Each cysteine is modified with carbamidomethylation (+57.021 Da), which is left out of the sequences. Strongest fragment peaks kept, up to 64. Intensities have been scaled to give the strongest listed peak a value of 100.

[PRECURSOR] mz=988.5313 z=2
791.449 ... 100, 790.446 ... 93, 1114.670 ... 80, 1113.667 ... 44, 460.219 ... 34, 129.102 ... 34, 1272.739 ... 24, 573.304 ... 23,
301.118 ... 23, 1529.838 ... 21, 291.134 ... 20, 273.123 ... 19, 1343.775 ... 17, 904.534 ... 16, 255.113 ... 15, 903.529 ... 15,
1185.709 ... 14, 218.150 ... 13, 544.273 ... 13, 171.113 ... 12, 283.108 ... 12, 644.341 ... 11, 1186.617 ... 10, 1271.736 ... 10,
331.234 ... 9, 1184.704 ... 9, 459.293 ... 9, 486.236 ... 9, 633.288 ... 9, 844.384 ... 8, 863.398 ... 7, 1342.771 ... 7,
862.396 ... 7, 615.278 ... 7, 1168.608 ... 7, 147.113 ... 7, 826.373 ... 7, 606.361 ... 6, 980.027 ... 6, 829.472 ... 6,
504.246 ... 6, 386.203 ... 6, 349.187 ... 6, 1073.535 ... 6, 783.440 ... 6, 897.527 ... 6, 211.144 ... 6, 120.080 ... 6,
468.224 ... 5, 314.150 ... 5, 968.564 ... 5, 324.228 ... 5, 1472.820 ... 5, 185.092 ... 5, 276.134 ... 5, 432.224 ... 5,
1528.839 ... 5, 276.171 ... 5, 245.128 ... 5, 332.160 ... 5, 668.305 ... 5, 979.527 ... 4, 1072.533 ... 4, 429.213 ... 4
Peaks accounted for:
mz,ion
147.113,y1
218.150,y2
331.234,y3
459.293,y4
606.361,y5
790.446,y7
903.529,y8
1113.667,y10
1184.704,y11
1271.736,y12
1342.771,y13
1528.839,y15
863.398,b8
1073.535,b10
1186.617,b11
129.102,y1-H2O
1168.608,b11-H2O
979.527,parent-H2O²⁺
314.150,int(PSF-H2O)
324.228,int(PII)
332.160,int(PSF)
386.203,int(KGEA)
460.219,int(PSFQ)
573.304,int(PSFQI)
644.341,int(PSFQIA)
120.080,immonium F
904.534,y8 M+1
980.027,parent-H2O²⁺ M+1
Top hit: (carb)-EFKGEASAPIIPSFQIAK
ID confidence: 50%
Runners-up: EFK(carb)GEASAPIIPSFQIAK (confidence 20%)
Precursor neutral mass: 1975.048 Da

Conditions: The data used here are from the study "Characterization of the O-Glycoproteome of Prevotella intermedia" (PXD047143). Species: Prevotella intermedia ATCC 25611 = DSM 20706. Sample conditions: strain: ATCC 25611. Protease: trypsin. The spectra were recorded on Orbitrap Fusion Lumos.